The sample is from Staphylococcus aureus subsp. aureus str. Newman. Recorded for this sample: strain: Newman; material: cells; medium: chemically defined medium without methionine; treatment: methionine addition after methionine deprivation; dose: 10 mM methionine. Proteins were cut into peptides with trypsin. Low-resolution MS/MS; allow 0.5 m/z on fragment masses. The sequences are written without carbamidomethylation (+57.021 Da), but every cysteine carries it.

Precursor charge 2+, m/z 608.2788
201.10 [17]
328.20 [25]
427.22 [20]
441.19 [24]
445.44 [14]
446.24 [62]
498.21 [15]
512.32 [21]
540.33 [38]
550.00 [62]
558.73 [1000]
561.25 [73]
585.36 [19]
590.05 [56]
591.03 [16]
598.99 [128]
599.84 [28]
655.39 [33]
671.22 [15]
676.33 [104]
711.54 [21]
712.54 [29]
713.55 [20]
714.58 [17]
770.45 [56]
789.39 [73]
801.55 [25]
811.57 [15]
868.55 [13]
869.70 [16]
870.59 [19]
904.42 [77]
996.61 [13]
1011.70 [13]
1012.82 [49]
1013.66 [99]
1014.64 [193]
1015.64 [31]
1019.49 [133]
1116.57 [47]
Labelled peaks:
427.22  b4
446.24  y3
512.32  a5
540.33  b5
558.73  y9^2
561.25  y4
598.99  prec-H2O^2
655.39  b6
676.33  y5
770.45  b7
789.39  y6
904.42  y7
1013.66  b9-H2O
1019.49  y8
1116.57  y9
Peptide: VPDDLDDFNR(+10)
Estimated confidence: very high, 99%
Precursor mass error: -1.0 ppm
Bond coverage: 7 of 9
Protein: Uncharacterized protein SAV1875 (SAV1875, P0A0K0)
Organism: Staphylococcus aureus